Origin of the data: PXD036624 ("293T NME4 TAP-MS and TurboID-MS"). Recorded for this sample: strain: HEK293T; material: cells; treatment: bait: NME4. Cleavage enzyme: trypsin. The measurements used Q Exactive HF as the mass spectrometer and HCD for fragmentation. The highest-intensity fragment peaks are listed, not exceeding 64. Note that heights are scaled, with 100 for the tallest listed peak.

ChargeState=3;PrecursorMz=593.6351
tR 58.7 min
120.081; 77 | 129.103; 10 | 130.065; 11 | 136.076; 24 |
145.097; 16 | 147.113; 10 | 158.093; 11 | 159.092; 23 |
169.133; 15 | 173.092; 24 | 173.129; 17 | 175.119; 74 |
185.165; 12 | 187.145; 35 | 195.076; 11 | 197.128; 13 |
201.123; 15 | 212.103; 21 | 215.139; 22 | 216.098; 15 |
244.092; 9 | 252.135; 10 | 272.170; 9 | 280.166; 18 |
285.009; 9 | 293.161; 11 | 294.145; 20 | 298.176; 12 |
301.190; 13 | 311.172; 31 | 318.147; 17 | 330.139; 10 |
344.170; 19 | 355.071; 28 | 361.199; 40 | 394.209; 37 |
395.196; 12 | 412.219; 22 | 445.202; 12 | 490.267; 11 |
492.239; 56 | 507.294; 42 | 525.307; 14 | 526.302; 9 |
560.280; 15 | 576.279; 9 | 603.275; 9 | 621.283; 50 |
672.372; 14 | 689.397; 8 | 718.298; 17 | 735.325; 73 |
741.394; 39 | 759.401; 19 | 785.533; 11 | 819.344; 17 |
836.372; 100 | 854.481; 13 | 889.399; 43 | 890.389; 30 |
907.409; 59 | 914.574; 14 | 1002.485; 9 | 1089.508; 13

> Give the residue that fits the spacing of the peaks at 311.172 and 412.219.
Spacing 101.047 -> threonine (T), residue mass 101.048.

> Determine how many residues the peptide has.
The peptide is 15 residues long.

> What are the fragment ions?
- 175.119: y1+
- 361.199: y2+
- 492.239: y3+
- 621.283: y4+
- 735.325: y5+
- 836.372: y6+
- 907.409: y7+
- 212.103: b2+
- 311.172: b3+
- 412.219: b4+
- 525.307: b5+
- 672.372: b6+
- 759.401: b7+
- 158.093: y1-NH3+
- 344.170: y2-NH3+
- 603.275: y4-H2O+
- 718.298: y5-NH3+
- 819.344: y6-NH3+
- 889.399: y7-H2O+
- 890.389: y7-NH3+
- 445.202: y7-H2O++
- 1002.485: y8-H2O+
- 1089.508: y9-H2O+
- 195.076: b2-NH3+
- 293.161: b3-H2O+
- 294.145: b3-NH3+
- 394.209: b4-H2O+
- 395.196: b4-NH3+
- 507.294: b5-H2O+
- 741.394: b7-H2O+
- 854.481: b8-H2O+
- 145.097: int AT-CO
- 169.133: int PV-CO
- 173.092: int AT
- 173.129: int VT-CO
- 187.145: int TI-CO
- 197.128: int PV
- 201.123: int VT
- 215.139: int TI
- 216.098: int TN
- 244.092: int NE
- 280.166: int PVT-H2O
- 298.176: int PVT
- 120.081: Imm-F
- 159.092: Imm-W

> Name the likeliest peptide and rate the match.
NPVTIFSLATNEMWR (98%)

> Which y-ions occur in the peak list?
y1, y2, y3, y4, y5, y6 and y7.